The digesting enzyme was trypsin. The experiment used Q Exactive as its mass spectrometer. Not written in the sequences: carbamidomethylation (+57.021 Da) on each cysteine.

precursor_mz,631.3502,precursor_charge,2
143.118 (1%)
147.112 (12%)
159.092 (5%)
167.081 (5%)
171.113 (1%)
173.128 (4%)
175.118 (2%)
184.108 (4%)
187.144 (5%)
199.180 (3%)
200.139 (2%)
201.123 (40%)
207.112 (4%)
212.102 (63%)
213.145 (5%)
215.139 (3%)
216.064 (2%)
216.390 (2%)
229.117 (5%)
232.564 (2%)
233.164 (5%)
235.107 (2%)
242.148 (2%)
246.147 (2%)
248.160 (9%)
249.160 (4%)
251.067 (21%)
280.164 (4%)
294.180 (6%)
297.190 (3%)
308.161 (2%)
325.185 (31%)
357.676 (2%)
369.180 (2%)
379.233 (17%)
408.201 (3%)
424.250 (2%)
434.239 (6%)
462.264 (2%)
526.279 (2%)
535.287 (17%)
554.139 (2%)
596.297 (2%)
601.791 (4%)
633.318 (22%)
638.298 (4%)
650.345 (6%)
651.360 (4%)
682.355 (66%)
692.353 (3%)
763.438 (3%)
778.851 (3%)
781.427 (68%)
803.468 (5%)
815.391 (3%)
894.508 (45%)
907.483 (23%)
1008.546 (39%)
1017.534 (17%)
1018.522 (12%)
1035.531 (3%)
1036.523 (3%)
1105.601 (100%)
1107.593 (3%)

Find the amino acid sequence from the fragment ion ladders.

With m/z 631.3502 and charge 2+, the precursor has a neutral mass of 1260.686 Da.

We read the y series from the C-terminus, starting from water plus a proton (19.018):
y1 147.112: +128.094 = K
y2 248.160: +101.048 = T
y3 434.239: +186.079 = W
y4 535.287: +101.048 = T
y5 682.355: +147.068 = F
y6 781.427: +99.072 = V
y7 894.508: +113.081 = L/I
y8 1008.546: +114.038 = N
y9 1105.601: +97.055 = P
From the final y ion to the whole peptide (MH+): 156.09 = a gap consistent with R, or G + V

Putting the steps together: <gap 156.09>PNLVFTWTK. This is not a full sequence. L is written for L/I.

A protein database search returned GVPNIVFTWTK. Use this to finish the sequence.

The gap of 156.09 is GV, calculated 156.090.
The whole peptide comes to 1260.687 Da, against 1260.686 measured.

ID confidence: very high
Interpreted peaks:
y1+	147.112
y2+	248.160
y3+	434.239
y4+	535.287
y5+	682.355
y6+	781.427
y7+	894.508
y8+	1008.546
y9+	1105.601
PN-CO internal	184.108
PN internal	212.102
PNI internal	325.185
imm. W	159.092